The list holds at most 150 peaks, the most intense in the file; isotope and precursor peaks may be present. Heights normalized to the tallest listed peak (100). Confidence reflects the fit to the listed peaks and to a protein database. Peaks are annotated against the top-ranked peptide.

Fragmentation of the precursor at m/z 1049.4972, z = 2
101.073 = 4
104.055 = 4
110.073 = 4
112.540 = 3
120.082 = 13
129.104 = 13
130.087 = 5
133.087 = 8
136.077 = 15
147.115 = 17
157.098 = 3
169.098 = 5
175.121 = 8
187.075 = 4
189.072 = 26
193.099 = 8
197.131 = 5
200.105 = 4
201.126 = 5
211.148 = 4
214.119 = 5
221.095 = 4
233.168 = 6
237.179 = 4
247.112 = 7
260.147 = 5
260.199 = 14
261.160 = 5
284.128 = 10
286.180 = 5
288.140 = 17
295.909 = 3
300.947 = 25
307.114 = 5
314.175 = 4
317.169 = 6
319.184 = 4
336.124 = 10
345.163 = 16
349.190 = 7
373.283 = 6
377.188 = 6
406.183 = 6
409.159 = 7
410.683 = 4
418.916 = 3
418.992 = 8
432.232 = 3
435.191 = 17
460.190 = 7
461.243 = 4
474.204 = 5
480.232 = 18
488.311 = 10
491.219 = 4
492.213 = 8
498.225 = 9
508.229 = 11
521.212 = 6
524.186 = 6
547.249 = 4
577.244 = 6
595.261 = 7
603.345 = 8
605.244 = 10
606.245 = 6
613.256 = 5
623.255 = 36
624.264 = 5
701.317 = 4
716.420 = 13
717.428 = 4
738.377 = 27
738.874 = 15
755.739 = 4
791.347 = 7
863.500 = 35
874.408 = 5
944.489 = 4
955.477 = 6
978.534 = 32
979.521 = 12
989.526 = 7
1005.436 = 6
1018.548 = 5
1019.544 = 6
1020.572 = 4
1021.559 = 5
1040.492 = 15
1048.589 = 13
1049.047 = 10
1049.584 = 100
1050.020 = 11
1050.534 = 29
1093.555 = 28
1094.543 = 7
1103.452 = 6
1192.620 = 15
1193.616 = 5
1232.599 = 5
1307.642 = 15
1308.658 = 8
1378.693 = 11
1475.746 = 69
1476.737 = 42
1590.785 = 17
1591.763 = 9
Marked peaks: 147.115 [y1 +K], 260.199 [y2 +I], 373.283 [y3 +I], 488.311 [y4 +D], 603.345 [y5 +D], 716.420 [y6 +L], 863.500 [y7 +F], 978.534 [y8 +N[+0.9840]], 1093.555 [y9 +D], 1192.620 [y10 +V], 1307.642 [y11 +D], 1378.693 [y12 +A], 1475.746 [y13 +P], 738.377 [y13^2], 1590.785 [y14 +D], 955.477 [y17^2 +VGY], 189.072 [b2 +MG], 288.140 [b3 +V], 345.163 [b4 +G], 508.229 [b5 +Y], 623.255 [b6 +D], 791.347 [b8 +PA], 1005.436 [b10 +DV], 129.104 [y1-H2O], 130.087 [y1-NH3], 605.244 [b6-H2O], 260.147 [a3], 317.169 [a4], 480.232 [a5], 595.261 [a6], 1040.492 [parent-H2O^2], 157.098 [int. GV], 169.098 [int. PA], 187.075 [int. AD], 193.099 [int. GY-CO], 214.119 [int. GVG], 221.095 [int. GY], 233.168 [int. FL-CO], 261.160 [int. FL], 284.128 [int. DPA], 336.124 [int. GYD], 377.188 [int. GVGY], 435.191 [int. VGYD], 491.219 [int. DN[+0.9840]FL], 498.225 [int. PADVD], 613.256 [int. PADVDN[+0.9840]], 104.055 [Imm-M], 120.082 [Imm-F], 136.077 [Imm-Y], 606.245 [b6-H2O isotope], 624.264 [b6 isotope], 717.428 [y6 isotope], 738.874 [y13^2 isotope], 1193.616 [y10 isotope], 1476.737 [y13 isotope]
Proposed sequence: MGVGYDPADVDN[+0.9840]FLDDIIK (0.99)
Calculated mass: 2096.9612 Da
Share of listed intensity explained: 62%
Bond coverage: 17 of 18
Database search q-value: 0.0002
Precursor neutral mass: 2096.980 Da
Residues the ladder does not order: M1-G2

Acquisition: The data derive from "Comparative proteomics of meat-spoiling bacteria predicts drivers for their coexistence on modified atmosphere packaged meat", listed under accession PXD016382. Experimental condition: material: bacterial cells; medium: meat simulation medium; time: exponential growth phase. Proteolysis: trypsin. The fragmentation method was HCD, and the measurements were made on Q Exactive HF-X.